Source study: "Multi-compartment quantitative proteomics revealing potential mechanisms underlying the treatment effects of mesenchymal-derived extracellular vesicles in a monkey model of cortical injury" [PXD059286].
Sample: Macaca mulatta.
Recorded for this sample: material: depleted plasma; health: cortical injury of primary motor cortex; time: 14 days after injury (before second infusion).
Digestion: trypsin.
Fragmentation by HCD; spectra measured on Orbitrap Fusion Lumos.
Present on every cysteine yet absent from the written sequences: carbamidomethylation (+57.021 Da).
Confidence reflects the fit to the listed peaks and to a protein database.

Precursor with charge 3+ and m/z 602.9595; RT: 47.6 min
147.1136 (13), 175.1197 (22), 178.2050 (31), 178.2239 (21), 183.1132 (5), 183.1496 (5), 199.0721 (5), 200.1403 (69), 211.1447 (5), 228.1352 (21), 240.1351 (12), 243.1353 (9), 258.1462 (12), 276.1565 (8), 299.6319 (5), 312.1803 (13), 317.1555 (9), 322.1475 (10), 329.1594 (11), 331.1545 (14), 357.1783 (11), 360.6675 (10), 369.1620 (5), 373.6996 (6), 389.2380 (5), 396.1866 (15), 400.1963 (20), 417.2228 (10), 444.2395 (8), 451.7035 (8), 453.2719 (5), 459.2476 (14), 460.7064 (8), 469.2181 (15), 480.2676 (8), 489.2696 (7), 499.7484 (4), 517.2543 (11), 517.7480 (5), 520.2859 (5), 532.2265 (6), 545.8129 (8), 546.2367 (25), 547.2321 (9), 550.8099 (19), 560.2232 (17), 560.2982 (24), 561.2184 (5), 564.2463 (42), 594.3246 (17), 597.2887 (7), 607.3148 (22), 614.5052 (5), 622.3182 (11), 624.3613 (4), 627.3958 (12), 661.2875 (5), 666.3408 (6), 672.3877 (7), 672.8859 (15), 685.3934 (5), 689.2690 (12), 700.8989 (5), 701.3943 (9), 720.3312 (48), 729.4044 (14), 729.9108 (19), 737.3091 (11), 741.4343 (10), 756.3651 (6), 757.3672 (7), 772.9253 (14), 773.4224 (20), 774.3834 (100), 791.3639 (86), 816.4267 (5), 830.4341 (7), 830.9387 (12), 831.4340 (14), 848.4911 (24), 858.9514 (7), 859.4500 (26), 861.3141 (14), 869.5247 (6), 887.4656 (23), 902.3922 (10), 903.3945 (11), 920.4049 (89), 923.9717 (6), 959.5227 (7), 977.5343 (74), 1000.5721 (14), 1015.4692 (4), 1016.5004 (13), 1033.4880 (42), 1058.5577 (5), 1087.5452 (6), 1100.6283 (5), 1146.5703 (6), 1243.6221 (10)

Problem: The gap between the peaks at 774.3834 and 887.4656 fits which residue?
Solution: Subtraction gives 113.0822, which matches the residue mass of leucine or isoleucine (L/I) (113.0841).

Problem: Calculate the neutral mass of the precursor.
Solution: First m/z − 1.00728, then × 3: 1805.857 Da.

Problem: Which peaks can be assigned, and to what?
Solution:
y1+ +R	175.1197
y2+ +H	312.1803
y3+ +F	459.2476
y4+ +T	560.2982
y5+ +C	720.3312
y5++	360.6675
y6+ +A	791.3639
y6++	396.1866
y7+ +E	920.4049
y7++	460.7064
y8+ +L	1033.4880
y8++	517.2543
y9+ +L	1146.5703
y10+ +P	1243.6221
y10++	622.3182
b5+	564.2463
b6+ +P	661.2875
b6++	331.1545
b7+ +L	774.3834
b8+ +L	887.4656
b8++	444.2395
b9+ +E	1016.5004
b10+ +A	1087.5452
y7-H2O+	902.3922
y7-NH3+	903.3945
y7-H2O++	451.7035
y8-H2O+	1015.4692
b5-H2O+	546.2367
b6-H2O++	322.1475
b7-H2O+	756.3651
b7-NH3+	757.3672
b9-H2O++	499.7484
precursor-NH3+++	597.2887
internal-PL-CO	183.1496
internal-PL	211.1447
internal-LE	243.1353
internal-PLLE	453.2719

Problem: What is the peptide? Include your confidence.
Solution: KCSTSPLLEACTFHR
Posterior probability: 0.99

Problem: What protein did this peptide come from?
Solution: Serotransferrin (TF, F7DHR8), residues 683 to 697; number of other genes with the same peptide: 1.

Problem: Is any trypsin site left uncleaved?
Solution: Yes, 1: after K1.

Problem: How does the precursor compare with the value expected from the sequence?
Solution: The computed m/z is 602.9590; the error is therefore +0.8 ppm.

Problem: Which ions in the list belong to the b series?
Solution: b5, b6, b7, b8, b9 and b10.